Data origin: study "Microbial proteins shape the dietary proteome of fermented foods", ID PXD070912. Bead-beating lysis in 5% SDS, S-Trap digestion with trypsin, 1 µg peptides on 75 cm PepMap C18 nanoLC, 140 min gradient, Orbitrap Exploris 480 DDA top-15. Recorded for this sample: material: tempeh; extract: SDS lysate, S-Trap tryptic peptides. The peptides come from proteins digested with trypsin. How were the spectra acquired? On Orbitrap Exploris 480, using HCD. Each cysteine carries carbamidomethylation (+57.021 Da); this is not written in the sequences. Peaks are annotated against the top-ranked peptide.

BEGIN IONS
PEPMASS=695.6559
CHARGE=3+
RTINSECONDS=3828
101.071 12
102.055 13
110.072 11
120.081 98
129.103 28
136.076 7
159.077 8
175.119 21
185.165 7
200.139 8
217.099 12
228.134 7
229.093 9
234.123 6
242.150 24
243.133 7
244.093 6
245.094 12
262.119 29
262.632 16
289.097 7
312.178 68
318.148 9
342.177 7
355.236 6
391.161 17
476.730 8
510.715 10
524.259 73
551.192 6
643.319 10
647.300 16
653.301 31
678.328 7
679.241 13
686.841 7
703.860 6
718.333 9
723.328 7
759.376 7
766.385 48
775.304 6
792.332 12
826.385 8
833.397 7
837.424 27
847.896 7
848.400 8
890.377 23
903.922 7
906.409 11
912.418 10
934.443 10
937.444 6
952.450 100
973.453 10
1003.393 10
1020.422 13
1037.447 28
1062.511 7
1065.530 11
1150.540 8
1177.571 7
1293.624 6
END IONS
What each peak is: 175.119 = y1+; 312.178 = y2+; 524.259 = y4+; 262.632 = y4++; 653.301 = y5+; 766.385 = y6+; 837.424 = y7+; 952.450 = y8+; 476.730 = y8++; 1065.530 = y9+; 1293.624 = y11+; 703.860 = y12++; 847.896 = y14++; 912.418 = y15++; 262.119 = b2+; 391.161 = b3+; 551.192 = b4+; 792.332 = b6+; 1020.422 = b8+; 318.148 = y5-H2O++; 934.443 = y8-H2O+; 759.376 = y13-NH3++; 245.094 = b2-NH3+; 775.304 = b6-NH3+; 1003.393 = b8-NH3+; 234.123 = a2+; 200.139 = internal LN-CO; 228.134 = internal LN; 229.093 = internal NN; 242.150 = internal QL; 243.133 = internal LE; 244.093 = internal NE; 289.097 = internal CQ; 342.177 = internal LNN; 101.071 = imm(Q); 102.055 = imm(E); 110.072 = imm(H); 120.081 = imm(F); 848.400 = y14++ iso1
Proposed peptides:
1. FNECQLNNLN[Deamidated]ALEPDHR (99%)
Modifications: deamidation on N10
Elemental formula: C87H133N27O31S
Calculated monoisotopic mass: 2083.9382 Da
Matched intensity: 74%
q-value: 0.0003
Residues the ladder does not order: F1-N2, P14-D15